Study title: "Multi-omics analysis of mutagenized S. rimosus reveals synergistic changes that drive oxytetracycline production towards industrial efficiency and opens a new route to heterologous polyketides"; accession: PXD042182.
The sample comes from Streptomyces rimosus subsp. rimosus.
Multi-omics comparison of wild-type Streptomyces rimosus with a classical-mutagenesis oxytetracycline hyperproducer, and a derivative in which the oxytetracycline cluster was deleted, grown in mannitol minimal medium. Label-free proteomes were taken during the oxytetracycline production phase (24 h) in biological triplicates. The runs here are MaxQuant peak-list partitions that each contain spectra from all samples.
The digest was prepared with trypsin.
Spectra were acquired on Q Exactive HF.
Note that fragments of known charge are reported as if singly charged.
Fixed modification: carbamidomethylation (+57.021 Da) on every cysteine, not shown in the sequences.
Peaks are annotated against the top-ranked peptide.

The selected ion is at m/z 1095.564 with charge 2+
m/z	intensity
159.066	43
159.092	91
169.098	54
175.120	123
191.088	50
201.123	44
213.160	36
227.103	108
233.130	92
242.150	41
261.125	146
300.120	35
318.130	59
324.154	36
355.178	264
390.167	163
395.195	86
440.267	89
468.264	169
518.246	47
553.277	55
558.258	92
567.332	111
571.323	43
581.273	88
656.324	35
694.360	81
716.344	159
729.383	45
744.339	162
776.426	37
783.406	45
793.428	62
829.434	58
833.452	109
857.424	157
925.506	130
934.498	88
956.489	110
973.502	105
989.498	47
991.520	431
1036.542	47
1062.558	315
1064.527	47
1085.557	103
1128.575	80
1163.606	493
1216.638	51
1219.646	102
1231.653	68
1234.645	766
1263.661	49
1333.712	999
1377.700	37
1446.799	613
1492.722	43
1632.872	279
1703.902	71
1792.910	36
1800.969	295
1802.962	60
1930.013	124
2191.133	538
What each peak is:
immonium W: 159.092
int. PA: 169.098
y1: 175.120
int. IV: 213.160
int. PE: 227.103
a2: 233.130
b2: 261.125
int. PEP: 324.154
int. PAW: 355.178
b3: 390.167
int. PEPA: 395.195
int. PAWI: 468.264
b5: 558.258
int. PAWIV: 567.332
int. PEPAW: 581.273
int. PEPAWI: 694.360
a6: 716.344
b6: 744.339
y8: 776.426
y9: 833.452
b7: 857.424
y10: 934.498
b8: 956.489
y11-H2O: 973.502
y11: 991.520
y12: 1062.558
b10: 1128.575
y13: 1163.606
y14-H2O: 1216.638
y14: 1234.645
y15: 1333.712
y16: 1446.799
y17: 1632.872
y18: 1703.902
y19: 1800.969
y20: 1930.013
Peptide call: YPEPAWIVATAGTGGTSATIAR, probability 99%
Modified residues: none; Molecular formula: C98H152N26O31; Theoretical neutral mass: 2189.1117 Da; Bonds covered: 14 of 21; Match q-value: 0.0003; Residues the ladder does not order: Y1-P2, G15-A21